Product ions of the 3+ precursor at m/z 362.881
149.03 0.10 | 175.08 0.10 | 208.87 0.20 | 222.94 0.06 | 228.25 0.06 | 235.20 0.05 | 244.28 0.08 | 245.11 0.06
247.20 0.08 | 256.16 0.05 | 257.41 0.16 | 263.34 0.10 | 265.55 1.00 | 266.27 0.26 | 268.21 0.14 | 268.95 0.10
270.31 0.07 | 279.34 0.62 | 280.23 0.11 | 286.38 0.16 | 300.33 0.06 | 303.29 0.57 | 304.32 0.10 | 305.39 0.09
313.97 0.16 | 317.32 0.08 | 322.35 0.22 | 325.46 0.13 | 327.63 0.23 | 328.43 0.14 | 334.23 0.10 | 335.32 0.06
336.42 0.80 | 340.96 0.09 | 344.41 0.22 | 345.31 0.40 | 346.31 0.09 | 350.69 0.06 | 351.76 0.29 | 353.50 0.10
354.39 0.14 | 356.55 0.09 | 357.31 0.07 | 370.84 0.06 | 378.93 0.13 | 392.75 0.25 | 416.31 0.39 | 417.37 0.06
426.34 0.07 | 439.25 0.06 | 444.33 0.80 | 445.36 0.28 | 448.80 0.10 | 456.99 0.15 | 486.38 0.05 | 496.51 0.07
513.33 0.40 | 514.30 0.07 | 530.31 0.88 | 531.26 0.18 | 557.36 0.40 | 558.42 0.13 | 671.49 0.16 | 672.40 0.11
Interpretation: NLSELNIKR
Match confidence: almost certain, 98%
Not ruled out: none
Formula: C46H83N15O15; Theoretical neutral mass: 1085.6193 Da; Explained intensity: 59%; Bond coverage: 6 of 8; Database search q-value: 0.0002; Precursor neutral mass: 1085.621 Da
Ion assignments:
175.08 → y1
208.87 → y3²⁺
222.94 → b4²⁺
228.25 → b2
265.55 → y4²⁺
270.31 → b5-H2O²⁺
279.34 → b5²⁺
303.29 → y2
322.35 → y5²⁺
336.42 → b6²⁺
392.75 → b7²⁺
416.31 → y3
417.37 → y3 isotope
426.34 → b4-H2O
444.33 → b4
445.36 → b4 isotope
456.99 → b8²⁺
530.31 → y4
531.26 → y4 isotope
557.36 → b5
558.42 → b5 isotope
671.49 → b6

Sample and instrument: The study's record names Bathymodiolus thermophilus and Bathymodiolus azoricus. Recorded for this sample: material: gill tissue. The proteins underwent trypsin digestion. Expect fragment mass errors of up to 0.5 m/z.